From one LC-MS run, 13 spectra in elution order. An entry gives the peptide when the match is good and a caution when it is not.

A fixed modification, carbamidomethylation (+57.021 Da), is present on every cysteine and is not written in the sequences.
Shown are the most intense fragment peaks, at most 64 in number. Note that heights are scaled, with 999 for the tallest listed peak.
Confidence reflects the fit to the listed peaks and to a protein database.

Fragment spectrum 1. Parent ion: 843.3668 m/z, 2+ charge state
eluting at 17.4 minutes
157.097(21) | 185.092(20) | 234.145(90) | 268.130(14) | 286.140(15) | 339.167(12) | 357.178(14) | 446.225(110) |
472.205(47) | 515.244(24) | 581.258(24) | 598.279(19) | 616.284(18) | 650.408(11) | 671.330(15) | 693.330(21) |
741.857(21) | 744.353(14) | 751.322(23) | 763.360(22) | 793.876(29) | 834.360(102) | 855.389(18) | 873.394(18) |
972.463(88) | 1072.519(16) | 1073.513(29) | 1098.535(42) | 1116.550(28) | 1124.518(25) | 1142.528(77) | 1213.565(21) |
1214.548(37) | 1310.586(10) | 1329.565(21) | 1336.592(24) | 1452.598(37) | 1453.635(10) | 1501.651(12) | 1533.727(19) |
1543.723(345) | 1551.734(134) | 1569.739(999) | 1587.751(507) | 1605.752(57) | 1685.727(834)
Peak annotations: a2 at 157.097 | b2 at 185.092 | y2 at 234.145 | b3-H2O at 268.130 | b3 at 286.140 | b4-H2O at 339.167 | b4 at 357.178 | y4 at 446.225 | b5 at 472.205 | y5-H3PO4 at 515.244 | b8 at 744.353 | y14 2+ at 751.322 | precursor-H2O 2+ at 834.360 | b9-H2O at 855.389 | b9 at 873.394 | b10 at 972.463 | b11 at 1073.513 | y11-H3PO4 at 1116.550 | b12-H3PO4 at 1142.528 | y12 at 1329.565 | b14 at 1452.598 | y14 at 1501.651 | precursor at 1685.727
Proposed peptide: SPTAN[Deamidated]GSKEVTS[Phospho]PDSK
Match probability: 0.90
Mods: deamidation on N5 and phosphorylation on S12 | Bond coverage: 10 of 15

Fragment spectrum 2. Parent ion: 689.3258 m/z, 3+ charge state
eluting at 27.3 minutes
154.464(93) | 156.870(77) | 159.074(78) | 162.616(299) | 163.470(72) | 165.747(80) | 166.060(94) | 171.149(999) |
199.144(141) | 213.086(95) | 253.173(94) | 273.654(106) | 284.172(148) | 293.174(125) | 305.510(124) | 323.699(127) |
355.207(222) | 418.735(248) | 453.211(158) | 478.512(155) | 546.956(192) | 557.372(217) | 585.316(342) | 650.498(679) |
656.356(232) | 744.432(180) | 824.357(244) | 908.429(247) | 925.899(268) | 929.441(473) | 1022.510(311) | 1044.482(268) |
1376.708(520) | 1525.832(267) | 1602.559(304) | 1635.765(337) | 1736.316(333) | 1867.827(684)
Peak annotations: a2 at 171.149 | b2 at 199.144 | y2 at 284.172 | y3 at 355.207 | internal SDHL at 453.211 | y5 at 585.316 | y6 at 656.356 | y17-NH3 2+ at 925.899 | y9 at 929.441 | y10 at 1044.482 | y17 at 1867.827
Proposed peptide: VVSDHLQENN[Deamidated]GDTAMVAHK
Match probability: 0.90
Mods: deamidation on N10 | Bond coverage: 7 of 18

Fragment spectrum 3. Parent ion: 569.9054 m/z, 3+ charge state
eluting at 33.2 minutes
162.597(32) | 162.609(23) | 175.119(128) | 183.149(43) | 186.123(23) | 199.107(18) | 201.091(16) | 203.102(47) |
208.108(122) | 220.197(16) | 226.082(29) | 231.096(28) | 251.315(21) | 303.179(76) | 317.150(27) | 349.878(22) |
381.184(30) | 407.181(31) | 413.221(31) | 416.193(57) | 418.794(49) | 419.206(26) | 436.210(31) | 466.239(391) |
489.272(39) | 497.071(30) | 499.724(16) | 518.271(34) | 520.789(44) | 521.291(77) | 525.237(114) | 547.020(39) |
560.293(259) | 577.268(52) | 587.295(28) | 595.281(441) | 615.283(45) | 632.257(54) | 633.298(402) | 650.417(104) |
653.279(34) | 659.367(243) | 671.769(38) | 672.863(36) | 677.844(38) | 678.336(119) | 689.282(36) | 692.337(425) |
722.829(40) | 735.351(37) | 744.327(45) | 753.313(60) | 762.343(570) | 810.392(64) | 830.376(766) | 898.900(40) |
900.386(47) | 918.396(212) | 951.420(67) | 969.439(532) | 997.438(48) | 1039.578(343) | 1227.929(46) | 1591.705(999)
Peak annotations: y1 at 175.119 | y2 at 303.179 | b5 2+ at 317.150 | y6-H3PO4 2+ at 381.184 | b3 at 419.206 | y3 at 466.239 | b4 at 518.271 | y4-H2O at 577.268 | y4 at 595.281 | b5-H2O at 615.283 | b5 at 633.298 | y5 at 692.337 | b6-H2O at 744.327 | b6 at 762.343 | b8-H3PO4 at 918.396
Proposed peptide: FDRVDESS[Phospho]PEYQR
Match probability: 0.80
Next best: FDRVDES[Phospho]SPEYQR, probability 0.15

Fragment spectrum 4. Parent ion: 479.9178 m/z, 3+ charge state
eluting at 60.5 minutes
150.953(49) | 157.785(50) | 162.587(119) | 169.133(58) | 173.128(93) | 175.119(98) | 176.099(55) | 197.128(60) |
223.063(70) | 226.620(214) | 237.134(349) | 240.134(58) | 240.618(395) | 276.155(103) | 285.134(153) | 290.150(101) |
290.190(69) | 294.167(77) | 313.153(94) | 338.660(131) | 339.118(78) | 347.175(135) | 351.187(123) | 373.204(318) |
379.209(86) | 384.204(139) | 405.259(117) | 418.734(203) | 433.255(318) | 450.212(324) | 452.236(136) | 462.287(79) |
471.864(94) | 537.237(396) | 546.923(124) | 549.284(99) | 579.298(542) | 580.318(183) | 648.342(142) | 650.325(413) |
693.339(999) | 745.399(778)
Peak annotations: internal PV-CO at 169.133 | b3 2+ at 176.099 | internal PV at 197.128 | internal VH at 237.134 | b4 2+ at 240.618 | b2-H2O at 276.155 | internal HF at 285.134 | b5 2+ at 290.150 | b2 at 294.167 | y2 at 313.153 | b6-NH3 2+ at 338.660 | b6 2+ at 347.175 | b3 at 351.187 | y6 2+ at 373.204 | internal VHF at 384.204 | internal PVVH at 433.255 | y3 at 450.212 | y4 at 549.284 | b5 at 579.298 | internal PVVHF at 580.318 | y5 at 648.342 | b6 at 693.339 | y6 at 745.399
Proposed peptide: RHGEVNPVVHFF
Match probability: 0.99
Mods: none | Bond coverage: 9 of 11

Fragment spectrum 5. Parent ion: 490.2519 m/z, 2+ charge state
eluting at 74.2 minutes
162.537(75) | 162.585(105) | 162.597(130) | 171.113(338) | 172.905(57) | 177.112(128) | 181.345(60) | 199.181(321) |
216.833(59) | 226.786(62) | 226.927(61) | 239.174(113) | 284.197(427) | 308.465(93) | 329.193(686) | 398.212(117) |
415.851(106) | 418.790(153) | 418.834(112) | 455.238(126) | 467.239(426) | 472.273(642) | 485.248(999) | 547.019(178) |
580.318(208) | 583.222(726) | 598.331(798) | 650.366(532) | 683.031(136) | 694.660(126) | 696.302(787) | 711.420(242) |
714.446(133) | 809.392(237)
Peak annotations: b2 at 171.113 | b3 at 284.197 | y3 at 329.193 | y4-H3PO4 at 398.212 | y5-H3PO4 at 485.248 | y5 at 583.222 | y6-H3PO4 at 598.331 | y6 at 696.302 | y7-H3PO4 at 711.420 | y7 at 809.392
Proposed peptide: GLLLSS[Phospho]PGR
Match probability: 0.95
Mods: phosphorylation on S6 | Bond coverage: 4 of 8

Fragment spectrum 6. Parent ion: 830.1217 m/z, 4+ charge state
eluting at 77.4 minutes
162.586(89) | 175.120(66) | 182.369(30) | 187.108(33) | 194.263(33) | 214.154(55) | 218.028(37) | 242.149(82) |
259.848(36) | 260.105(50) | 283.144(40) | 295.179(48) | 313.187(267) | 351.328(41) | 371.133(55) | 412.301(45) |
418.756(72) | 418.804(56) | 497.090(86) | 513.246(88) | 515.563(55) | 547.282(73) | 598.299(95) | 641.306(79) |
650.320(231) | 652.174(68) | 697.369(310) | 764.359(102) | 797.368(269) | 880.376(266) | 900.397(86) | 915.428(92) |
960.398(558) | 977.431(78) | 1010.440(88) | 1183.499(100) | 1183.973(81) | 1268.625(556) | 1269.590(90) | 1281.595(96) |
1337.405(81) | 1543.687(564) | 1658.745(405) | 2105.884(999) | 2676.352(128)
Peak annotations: y1 at 175.120 | internal SV at 187.108 | a2 at 214.154 | b2 at 242.149 | internal QM at 260.105 | b3-H2O at 295.179 | b3 at 313.187 | internal PGMVQ at 513.246 | y4 at 547.282 | b6 at 598.299 | internal PGMVQQ at 641.306 | b7 at 697.369 | y15 2+ at 880.376 | y16 2+ at 960.398 | y11 at 1268.625 | b12-H2O at 1281.595 | y13 at 1543.687 | y18 at 2105.884
Proposed peptide: QLAPGMVQQMQSVCTDCN[Deamidated]GEGEVIHEKDR
Match probability: 0.85
Mods: deamidation on N18 | Bond coverage: 11 of 28

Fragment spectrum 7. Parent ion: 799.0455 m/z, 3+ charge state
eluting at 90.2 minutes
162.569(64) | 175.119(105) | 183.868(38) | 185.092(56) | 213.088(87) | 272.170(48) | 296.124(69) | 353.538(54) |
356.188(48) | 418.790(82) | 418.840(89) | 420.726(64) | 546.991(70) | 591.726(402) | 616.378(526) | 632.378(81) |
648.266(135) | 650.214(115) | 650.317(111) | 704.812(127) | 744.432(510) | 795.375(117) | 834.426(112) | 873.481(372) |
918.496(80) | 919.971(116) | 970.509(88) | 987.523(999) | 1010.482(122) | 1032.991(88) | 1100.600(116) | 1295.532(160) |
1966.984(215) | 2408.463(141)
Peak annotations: y1 at 175.119 | a2 at 185.092 | b2 at 213.088 | b3-H2O at 296.124 | b10 2+ at 591.726 | y6 at 616.378 | b11 2+ at 648.266 | b12 2+ at 704.812 | y7 at 744.432 | y8 at 873.481 | y9-NH3 at 970.509 | y9 at 987.523 | y18-NH3 2+ at 1032.991 | y10 at 1100.600 | b11 at 1295.532
Proposed peptide: DPTQS[Phospho]SSRENLLNEQGSIALR
Match probability: 0.30
Next best: DPTQSS[Phospho]SRENLLNEQGSIALR, probability 0.20; DPTQSSS[Phospho]RENLLNEQGSIALR, probability 0.20; DPT[Phospho]QSSSRENLLNEQGSIALR, probability 0.20

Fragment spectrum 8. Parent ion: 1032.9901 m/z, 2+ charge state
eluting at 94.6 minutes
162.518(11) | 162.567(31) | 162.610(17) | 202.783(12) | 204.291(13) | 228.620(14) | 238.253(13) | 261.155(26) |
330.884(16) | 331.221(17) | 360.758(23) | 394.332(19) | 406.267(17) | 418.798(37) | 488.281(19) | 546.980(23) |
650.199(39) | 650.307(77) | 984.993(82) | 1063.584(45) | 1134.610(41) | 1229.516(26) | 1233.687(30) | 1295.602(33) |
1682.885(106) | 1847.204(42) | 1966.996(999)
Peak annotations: y2 at 261.155 | y4 at 488.281 | y9 at 1063.584 | y10 at 1134.610 | y11 at 1233.687 | b14-H3PO4 at 1295.602 | y16 at 1682.885
Proposed peptide: SAGS[Phospho]PTGGHVADIYLANLNK
Match probability: 0.45
Next best: S[Phospho]AGSPTGGHVADIYLANLNK, probability 0.40

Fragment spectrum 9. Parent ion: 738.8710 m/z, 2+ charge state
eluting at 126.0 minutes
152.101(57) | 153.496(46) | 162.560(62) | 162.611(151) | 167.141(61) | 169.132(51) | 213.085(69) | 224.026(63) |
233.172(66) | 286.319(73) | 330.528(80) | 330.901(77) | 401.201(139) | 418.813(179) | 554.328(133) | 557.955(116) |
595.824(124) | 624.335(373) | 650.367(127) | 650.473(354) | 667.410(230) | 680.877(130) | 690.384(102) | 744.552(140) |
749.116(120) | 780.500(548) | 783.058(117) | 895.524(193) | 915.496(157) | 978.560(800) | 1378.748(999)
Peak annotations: internal PD at 213.085 | y4 at 401.201 | b5 at 554.328 | b11-H3PO4 2+ at 595.824 | b12-H3PO4 2+ at 624.335 | b6 at 667.410 | b7 at 780.500 | b8 at 895.524 | b9-H3PO4 at 978.560
Proposed peptide: KPSLQLLDT[Phospho]PDGL
Match probability: 0.99
Mods: phosphorylation on T9 | Bond coverage: 5 of 12

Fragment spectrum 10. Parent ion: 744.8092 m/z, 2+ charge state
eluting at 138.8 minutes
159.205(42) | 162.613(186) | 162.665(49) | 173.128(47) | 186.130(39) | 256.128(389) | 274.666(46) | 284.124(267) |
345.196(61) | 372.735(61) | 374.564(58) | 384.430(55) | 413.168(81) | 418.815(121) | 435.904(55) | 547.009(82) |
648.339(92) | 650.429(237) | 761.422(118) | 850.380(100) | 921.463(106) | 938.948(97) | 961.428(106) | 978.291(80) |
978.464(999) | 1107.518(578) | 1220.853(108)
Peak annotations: b3-H3PO4 at 284.124 | b4-H3PO4 at 413.168 | y5 at 648.339 | y6 at 761.422 | y7 at 921.463 | y8 at 978.464 | y9 at 1107.518
Proposed peptide: DS[Phospho]VEGCLDCLLK
Match probability: 0.90
Mods: phosphorylation on S2 | Bond coverage: 5 of 11

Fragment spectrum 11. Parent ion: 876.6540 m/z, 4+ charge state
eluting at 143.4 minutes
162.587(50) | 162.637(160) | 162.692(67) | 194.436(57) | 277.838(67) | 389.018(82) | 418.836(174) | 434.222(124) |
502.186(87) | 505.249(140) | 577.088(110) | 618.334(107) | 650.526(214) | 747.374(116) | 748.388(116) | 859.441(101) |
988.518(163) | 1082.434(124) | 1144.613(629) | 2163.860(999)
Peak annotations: y3 at 434.222 | y4 at 505.249 | y5 at 618.334 | y6 at 747.374 | y8 at 988.518 | y10 at 1144.613
Proposed peptide: DTRPNDQRDGVS[Phospho]PEAGDASNPVGVLQELAMQR as its M+1 isotope
Match probability: 0.35
Next best: DT[Phospho]RPN[Deamidated]DQRDGVSPEAGDASNPVGVLQELAMQR, probability 0.05; DT[Phospho]RPNDQRDGVSPEAGDASN[Deamidated]PVGVLQELAMQR, probability 0.05; DTRPNDQRDGVSPEAGDAS[Phospho]NPVGVLQELAMQR as its M+1 isotope, probability 0.05

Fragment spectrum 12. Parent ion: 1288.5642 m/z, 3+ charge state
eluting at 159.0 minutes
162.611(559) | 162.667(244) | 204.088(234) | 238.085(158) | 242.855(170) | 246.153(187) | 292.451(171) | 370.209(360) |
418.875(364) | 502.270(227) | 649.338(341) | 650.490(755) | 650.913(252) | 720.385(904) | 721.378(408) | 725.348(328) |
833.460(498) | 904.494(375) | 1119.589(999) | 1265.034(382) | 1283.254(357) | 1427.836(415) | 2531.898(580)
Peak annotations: y2 at 246.153 | b3 at 370.209 | y4 at 502.270 | y5 at 649.338 | y6 at 720.385 | b6 at 725.348 | y7 at 833.460 | y8 at 904.494 | y10 at 1119.589
Proposed peptide: LQQPEEPEEPEDSEEGEDPALDS[Phospho]LSQAIAFQQAR as its M+1 isotope
Match probability: 0.55
Next best: LQQPEEPEEPEDS[Phospho]EEGEDPALDSLSQAIAFQQAR as its M+1 isotope, probability 0.35

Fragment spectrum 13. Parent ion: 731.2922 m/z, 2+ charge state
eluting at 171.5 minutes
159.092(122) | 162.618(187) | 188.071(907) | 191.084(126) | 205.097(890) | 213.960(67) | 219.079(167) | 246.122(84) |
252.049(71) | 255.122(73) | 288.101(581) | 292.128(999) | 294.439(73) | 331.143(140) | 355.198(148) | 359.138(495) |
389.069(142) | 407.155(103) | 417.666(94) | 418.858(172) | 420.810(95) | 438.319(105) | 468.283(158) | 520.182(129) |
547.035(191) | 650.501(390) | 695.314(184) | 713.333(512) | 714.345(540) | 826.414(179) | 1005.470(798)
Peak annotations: immonium W at 159.092 | a2 at 191.084 | y1 at 205.097 | b2 at 219.079 | b3-H3PO4 at 288.101 | y2 at 292.128 | internal PGSL at 355.198 | b4-H3PO4 at 359.138 | y3 at 407.155 | internal PGSLL at 468.283 | y4-H2O at 520.182 | b8-H3PO4 at 713.333 | b9-H3PO4 at 826.414 | y9 at 1005.470
Proposed peptide: SMS[Phospho]APGSLLMDSW
Match probability: 0.90
Next best: S[Phospho]MSAPGSLLMDSW, probability 0.05
Mods: phosphorylation on S3 | Bond coverage: 5 of 12

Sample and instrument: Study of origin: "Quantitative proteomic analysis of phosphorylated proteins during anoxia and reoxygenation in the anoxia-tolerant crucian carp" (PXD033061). In terms of species, the sample is from Carassius carassius. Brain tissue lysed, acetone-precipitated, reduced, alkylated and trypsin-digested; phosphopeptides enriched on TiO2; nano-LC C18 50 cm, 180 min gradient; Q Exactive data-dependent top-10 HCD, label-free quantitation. Recorded for this sample: material: brain; extract: phosphopeptides (TiO2 enrichment). Proteins were digested with trypsin. Acquisition was done on Q Exactive.